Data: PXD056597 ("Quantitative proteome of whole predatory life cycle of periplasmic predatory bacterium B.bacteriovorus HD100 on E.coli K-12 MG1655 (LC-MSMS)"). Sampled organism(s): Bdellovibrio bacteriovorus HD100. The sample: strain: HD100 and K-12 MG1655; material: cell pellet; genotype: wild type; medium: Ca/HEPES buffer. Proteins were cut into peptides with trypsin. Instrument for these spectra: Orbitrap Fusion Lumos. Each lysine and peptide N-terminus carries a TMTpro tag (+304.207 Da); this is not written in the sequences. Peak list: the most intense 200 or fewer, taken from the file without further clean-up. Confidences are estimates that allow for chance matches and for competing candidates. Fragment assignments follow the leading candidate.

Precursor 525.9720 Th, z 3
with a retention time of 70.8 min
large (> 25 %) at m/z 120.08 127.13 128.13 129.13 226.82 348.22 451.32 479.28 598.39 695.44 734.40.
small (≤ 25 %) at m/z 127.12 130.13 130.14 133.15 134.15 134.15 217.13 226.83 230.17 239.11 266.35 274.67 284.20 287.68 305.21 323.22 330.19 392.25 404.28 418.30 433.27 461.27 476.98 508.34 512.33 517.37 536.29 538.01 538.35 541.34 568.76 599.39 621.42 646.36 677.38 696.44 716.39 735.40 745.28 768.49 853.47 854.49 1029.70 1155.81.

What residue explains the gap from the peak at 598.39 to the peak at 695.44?
Gap of 97.05 observed, consistent with residue mass 97.05 for proline (P).

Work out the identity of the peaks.
451.32 [y1]; 598.39 [y2]; 695.44 [y3]; 348.22 [y3 2+]; 392.25 [b1]; 479.28 [b2]; 677.38 [b4]; 734.40 [b5]; 461.27 [b2-H2O]; 716.39 [b5-H2O]; 120.08 [imm F]; 305.21 [whole tag]; 127.12 [reporter]; 127.13 [reporter]; 128.13 [reporter]; 129.13 [reporter]; 130.13 [reporter]; 130.14 [reporter]; 133.15 [reporter]; 134.15 [reporter]; 134.15 [reporter]; 599.39 [y2 isotope]; 696.44 [y3 isotope]; 735.40 [b5 isotope]

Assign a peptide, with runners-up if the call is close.
* SSPTGFPFK | 99%

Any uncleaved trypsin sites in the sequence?
None were missed.

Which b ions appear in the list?
b1, b2, b4 and b5.